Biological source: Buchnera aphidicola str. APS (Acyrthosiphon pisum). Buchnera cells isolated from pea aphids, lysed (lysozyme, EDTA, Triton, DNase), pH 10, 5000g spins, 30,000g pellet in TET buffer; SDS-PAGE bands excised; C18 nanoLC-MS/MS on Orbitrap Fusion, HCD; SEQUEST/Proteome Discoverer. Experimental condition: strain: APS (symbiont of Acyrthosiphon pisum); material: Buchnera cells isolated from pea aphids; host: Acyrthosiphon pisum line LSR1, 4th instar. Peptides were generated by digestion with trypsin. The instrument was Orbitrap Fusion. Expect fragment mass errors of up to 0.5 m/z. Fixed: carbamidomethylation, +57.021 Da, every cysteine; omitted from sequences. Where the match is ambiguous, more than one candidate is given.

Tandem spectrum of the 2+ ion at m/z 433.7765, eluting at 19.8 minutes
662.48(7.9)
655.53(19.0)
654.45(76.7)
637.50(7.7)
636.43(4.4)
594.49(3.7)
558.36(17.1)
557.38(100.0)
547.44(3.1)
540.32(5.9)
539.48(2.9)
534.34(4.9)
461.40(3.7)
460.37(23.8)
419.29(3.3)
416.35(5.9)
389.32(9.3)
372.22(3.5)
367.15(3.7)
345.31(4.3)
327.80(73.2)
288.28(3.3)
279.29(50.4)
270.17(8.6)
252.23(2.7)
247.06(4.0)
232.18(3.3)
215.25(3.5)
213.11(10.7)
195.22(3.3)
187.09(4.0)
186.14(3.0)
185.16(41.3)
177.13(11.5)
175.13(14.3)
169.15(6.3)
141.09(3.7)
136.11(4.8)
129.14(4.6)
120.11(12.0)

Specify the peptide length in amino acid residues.
The peptide has 8 residues.

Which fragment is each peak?
y1	175.13
y2	288.28
y3	389.32
y4	460.37
y5	557.38
y5 2+	279.29
y6	654.45
y6 2+	327.80
b2	213.11
y3-NH3	372.22
y5-NH3	540.32
y6-H2O	636.43
y6-NH3	637.50
b2-H2O	195.22
a2	185.16
y2-H2O or y5-H2O 2+	270.17
y4 isotope	461.40
y5 isotope	558.36
y6 isotope	655.53

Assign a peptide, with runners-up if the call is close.
IVPPATIR
Certainty: secure, 99%

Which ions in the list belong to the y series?
y1, y2, y3, y4, y5 and y6.

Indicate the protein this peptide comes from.
2,3,4,5-tetrahydropyridine-2,6-dicarboxylate N-succinyltransferase (dapD, P57323), residues 105 to 112.

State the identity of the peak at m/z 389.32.
Ion: y3. m/z: 389.32. Corresponds to the last 3 residues (TIR), charge 1+.

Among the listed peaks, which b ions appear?
b2.